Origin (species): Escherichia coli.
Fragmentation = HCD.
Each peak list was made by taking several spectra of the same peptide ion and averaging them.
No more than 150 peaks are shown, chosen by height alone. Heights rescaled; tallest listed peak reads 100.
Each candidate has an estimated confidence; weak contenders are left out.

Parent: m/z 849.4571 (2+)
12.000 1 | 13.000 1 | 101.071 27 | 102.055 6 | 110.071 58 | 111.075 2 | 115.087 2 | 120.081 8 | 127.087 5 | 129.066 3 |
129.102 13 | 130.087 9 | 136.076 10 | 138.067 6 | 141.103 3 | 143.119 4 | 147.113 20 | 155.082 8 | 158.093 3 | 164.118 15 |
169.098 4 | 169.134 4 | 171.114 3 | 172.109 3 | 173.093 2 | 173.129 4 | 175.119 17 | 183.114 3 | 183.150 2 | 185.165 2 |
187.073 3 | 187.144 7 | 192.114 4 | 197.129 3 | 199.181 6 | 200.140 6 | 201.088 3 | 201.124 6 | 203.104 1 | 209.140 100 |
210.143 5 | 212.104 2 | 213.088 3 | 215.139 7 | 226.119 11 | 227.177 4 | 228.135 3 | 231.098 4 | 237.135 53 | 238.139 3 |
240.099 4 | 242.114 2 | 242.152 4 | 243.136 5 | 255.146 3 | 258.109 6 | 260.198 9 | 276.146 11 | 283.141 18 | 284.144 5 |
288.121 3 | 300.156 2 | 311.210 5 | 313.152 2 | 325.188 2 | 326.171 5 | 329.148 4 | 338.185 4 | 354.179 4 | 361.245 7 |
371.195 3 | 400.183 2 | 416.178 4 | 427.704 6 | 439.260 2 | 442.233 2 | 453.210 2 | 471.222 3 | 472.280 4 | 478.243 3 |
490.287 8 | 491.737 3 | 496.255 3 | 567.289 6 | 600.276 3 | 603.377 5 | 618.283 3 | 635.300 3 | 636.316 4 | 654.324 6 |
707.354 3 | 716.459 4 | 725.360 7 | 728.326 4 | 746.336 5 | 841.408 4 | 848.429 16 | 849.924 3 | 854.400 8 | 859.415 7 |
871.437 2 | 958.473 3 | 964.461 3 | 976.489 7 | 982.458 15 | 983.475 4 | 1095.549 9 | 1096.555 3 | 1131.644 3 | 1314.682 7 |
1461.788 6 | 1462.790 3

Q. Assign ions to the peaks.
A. 209.14 a2; 110.07 imm(H); 237.14 b2; 101.07 imm(Q); 147.11 y1; 982.46 b10; 129.10 y1-H2O; 130.09 y1-NH3; 1095.55 b11; 260.20 y2; 854.40 b9; 490.29 y4; 155.08 int(TA-H2O); 187.14 int(TI-CO); 215.14 int(TI); 361.25 y3; 725.36 b8; 1461.79 y14; 258.11 int(EQ); 567.29 b6; 201.12 int(VT); 427.70 b9 2+; 199.18 int(LI-CO); 102.06 imm(E); 654.32 b7; 603.38 y5; 210.14 a2 13C; 243.14 int(IE); 636.32 b7-H2O; 354.18 b8-H2O 2+; 472.28 y4-H2O; 416.18 int(SAEQ); 329.15 int(AEQ); 242.15 int(QL); 227.18 int(LI); 716.46 y6; 173.13 int(VT-CO); 231.10 int(ET); 983.48 b10 13C; 338.19 b3; 240.10 int(EQ-H2O); 964.46 b10-H2O; 213.09 int(ET-H2O); 496.26 b5; 288.12 int(SAE); 238.14 b2 13C; 1462.79 y14 13C; 1096.56 b11 13C; 201.09 int(AE); 183.11 int(VT-H2O); 1131.64 y10; 707.35 b8-H2O; 197.13 int(TI-H2O); 491.74 b10 2+; 478.24 b5-H2O; 371.20 int(EQL); 442.23 int(AEQL); 111.08 imm(H) 13C; 173.09 int(TA); 203.10 int(ET-CO)

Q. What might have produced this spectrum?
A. HVTGTASAEQLIETIK - almost certain, 99%